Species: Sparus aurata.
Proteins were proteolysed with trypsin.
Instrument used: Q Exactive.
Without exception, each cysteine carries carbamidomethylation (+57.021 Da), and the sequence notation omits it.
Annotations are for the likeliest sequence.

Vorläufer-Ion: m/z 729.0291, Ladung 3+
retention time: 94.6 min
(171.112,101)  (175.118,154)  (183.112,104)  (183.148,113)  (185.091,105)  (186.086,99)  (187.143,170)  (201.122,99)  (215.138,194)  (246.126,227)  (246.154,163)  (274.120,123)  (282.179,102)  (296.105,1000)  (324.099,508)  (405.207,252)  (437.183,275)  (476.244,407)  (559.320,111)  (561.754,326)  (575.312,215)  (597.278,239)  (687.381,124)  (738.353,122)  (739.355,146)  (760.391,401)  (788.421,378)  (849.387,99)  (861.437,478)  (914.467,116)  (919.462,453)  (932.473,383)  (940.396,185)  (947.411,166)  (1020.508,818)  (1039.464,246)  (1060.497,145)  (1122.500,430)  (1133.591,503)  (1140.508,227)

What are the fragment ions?
171.112 → int(VA)
183.112 → int(LS-H2O)
186.086 → int(GQ)
187.143 → int(TI-CO)
201.122 → int(LS)
215.138 → int(TI)
246.126 → a2
274.120 → b2
405.207 → y4
476.244 → y5
561.754 → b10-H2O^2
575.312 → y6
597.278 → b5
760.391 → y8
861.437 → y9
914.467 → y10-H2O
932.473 → y10
940.396 → b8
1039.464 → b9
1122.500 → b10-H2O
1140.508 → b10

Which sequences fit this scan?
CLSVHPDMVTIATGQVAGNSK, probability 0.99